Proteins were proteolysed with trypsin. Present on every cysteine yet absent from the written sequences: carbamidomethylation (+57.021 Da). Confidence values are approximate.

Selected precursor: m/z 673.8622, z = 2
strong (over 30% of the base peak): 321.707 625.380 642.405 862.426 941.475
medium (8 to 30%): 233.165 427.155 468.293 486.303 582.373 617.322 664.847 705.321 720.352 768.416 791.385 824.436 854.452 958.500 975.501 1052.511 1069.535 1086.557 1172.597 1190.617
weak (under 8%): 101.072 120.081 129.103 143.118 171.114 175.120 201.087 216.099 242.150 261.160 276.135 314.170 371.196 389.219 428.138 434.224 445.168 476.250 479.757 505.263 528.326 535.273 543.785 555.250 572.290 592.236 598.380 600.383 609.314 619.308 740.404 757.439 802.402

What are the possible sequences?
LFQSNDPTLRR
How sure: 99%

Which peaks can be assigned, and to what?
mz,ion
101.07,immonium Q
120.08,immonium F
175.12,y1
216.10,internal QS
233.17,a2
261.16,b2
276.14,internal FQ
321.71,y5++
389.22,b3
445.17,internal QSND
468.29,internal PTLR
476.25,b4
479.76,y8++
528.33,y4-NH3
535.27,y9-NH3++
543.79,y9++
572.29,b5-H2O
617.32,y10++
625.38,y5-NH3
642.41,y5
664.85,prec-H2O++
705.32,b6
740.40,y6-NH3
757.44,y6
854.45,y7-NH3
941.48,y8-NH3
958.50,y8
1069.54,y9-NH3
1086.56,y9
1172.60,b10

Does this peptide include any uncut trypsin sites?
1 in total, after R10.

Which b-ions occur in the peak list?
b2, b3, b4, b6 and b10.

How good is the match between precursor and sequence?
Calculated m/z 673.8624 implies an error of -0.3 ppm.